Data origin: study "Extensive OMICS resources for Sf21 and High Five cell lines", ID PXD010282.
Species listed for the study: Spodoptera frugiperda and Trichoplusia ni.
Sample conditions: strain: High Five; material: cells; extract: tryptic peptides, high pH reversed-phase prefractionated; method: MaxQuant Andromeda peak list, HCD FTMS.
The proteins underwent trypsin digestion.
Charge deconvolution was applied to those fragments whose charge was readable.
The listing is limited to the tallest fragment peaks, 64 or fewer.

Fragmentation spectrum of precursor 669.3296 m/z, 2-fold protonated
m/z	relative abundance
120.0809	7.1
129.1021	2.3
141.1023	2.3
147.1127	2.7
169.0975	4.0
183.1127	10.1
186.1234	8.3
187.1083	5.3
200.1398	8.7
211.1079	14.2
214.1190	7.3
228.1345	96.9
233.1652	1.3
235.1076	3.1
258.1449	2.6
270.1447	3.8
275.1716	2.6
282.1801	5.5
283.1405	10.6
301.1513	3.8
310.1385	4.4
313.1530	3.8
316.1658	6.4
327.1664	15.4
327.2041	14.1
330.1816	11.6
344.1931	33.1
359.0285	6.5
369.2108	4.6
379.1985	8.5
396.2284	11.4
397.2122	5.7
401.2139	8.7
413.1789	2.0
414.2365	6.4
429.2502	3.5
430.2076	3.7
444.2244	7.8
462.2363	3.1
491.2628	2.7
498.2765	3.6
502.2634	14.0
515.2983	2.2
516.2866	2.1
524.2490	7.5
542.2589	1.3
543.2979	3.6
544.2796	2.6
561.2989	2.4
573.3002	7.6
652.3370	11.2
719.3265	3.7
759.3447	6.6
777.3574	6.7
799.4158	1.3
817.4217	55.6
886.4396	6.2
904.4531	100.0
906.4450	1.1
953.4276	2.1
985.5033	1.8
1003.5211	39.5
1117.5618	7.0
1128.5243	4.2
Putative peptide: LNVSFP(ox)ATGC(cam)QK
How sure: 70%
Runners-up: anything else (30%)
Precursor neutral mass: 1336.645 Da
Peak annotations: y1 +K 147.1127, y2 +Q 275.1716, y7 777.3574, b2 +LN 228.1345, b3 +V 327.2041, b4 +S 414.2365, b5 +F 561.2989, y1-H2O 129.1021, y2-NH3 258.1449, y7-H2O 759.3447, b2-NH3 211.1079, b4-H2O 396.2284, b4-NH3 397.2122, b5-H2O 543.2979, b5-NH3 544.2796, b9-NH3 886.4396, a2 200.1398, internal NVS-H2O 283.1405, internal NVS 301.1513, immonium F 120.0809